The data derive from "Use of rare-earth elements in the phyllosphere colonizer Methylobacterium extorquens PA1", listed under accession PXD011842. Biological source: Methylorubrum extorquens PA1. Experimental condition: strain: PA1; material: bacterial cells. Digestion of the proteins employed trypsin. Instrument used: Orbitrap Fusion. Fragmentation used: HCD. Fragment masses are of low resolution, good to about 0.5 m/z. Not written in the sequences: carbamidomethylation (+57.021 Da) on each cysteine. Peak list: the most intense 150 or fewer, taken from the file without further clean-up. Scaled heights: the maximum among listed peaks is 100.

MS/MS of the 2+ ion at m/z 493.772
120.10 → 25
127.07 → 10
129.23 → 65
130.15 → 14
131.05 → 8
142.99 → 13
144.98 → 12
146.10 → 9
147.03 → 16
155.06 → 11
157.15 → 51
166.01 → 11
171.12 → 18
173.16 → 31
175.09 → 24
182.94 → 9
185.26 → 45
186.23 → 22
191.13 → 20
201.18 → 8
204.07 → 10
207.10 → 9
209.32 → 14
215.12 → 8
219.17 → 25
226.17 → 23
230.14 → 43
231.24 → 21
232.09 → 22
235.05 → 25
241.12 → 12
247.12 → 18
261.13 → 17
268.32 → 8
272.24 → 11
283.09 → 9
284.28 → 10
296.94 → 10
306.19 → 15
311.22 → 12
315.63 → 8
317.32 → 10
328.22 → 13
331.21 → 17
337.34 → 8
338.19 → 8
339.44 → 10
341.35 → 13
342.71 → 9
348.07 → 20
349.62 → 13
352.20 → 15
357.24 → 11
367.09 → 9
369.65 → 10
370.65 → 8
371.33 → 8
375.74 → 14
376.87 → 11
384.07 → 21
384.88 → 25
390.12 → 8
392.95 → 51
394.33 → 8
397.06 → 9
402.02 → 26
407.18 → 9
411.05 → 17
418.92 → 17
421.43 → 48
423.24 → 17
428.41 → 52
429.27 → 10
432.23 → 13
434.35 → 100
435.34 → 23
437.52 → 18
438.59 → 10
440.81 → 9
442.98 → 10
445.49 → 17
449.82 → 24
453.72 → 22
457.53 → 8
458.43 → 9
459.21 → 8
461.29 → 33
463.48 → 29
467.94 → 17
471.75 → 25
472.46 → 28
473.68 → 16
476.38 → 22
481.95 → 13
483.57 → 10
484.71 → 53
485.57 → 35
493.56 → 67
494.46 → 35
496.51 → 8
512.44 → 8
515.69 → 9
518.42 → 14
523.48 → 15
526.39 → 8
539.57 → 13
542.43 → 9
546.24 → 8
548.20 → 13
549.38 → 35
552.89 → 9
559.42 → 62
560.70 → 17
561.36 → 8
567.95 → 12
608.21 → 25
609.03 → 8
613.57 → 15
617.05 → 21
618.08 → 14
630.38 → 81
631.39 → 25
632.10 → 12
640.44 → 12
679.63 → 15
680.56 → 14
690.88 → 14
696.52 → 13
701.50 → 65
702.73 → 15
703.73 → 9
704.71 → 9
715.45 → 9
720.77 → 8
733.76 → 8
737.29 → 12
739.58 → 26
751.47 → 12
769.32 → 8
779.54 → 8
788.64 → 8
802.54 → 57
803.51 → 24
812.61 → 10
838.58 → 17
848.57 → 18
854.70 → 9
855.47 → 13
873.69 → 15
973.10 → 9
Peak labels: 559.42 [y5], 630.38 [y6 +A], 315.63 [y6 2+], 701.50 [y7 +A], 802.54 [y8 +T], 185.26 [b2 +LA], 357.24 [b4 +TA], 428.41 [b5 +A], 542.43 [b6 +N], 812.61 [b9 +NVG], 215.12 [y2-NH3], 268.32 [b3-H2O], 157.15 [a2 or y1-H2O], 484.71 [precursor-H2O 2+], 429.27 [b5 M+1], 631.39 [y6 M+1], 803.51 [y8 M+1]
Peptide: LATAANNVGR (prob. 0.99)
PTMs: none; Formula: C40H71N15O14; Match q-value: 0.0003; Source protein: Chemotaxis protein (TK0001_1599, A0A2N9ALH3); Taxon: Methylorubrum extorquens; Precursor neutral mass: 985.529 Da; Order not shown by the fragments: L1-A2, N7-G9